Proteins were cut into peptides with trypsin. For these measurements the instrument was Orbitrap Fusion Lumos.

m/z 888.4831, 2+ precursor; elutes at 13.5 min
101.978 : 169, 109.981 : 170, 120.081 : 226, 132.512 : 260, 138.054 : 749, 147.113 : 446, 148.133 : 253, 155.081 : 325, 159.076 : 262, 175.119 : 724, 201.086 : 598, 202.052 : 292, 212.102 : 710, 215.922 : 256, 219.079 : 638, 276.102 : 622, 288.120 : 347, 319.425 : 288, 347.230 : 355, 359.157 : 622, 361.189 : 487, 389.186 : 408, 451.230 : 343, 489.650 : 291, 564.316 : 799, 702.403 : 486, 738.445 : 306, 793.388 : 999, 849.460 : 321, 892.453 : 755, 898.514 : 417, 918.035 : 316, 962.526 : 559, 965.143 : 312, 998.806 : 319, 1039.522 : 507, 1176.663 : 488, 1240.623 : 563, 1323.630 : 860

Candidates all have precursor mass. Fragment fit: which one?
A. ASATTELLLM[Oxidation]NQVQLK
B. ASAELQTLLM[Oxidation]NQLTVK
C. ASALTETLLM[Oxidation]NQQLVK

Best fit: B
The counts of b and y ions that match are 2 for A, 8 for B and 2 for C.

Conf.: almost certain, 99%
Identified fragments:
* 147.113 = y1
* 159.076 = b2
* 212.102 = b3-H2O
* 288.120 = internal-SAE
* 347.230 = y3
* 359.157 = b4
* 702.403 = y6
* 849.460 = y7
* 962.526 = y8
* 1176.663 = y10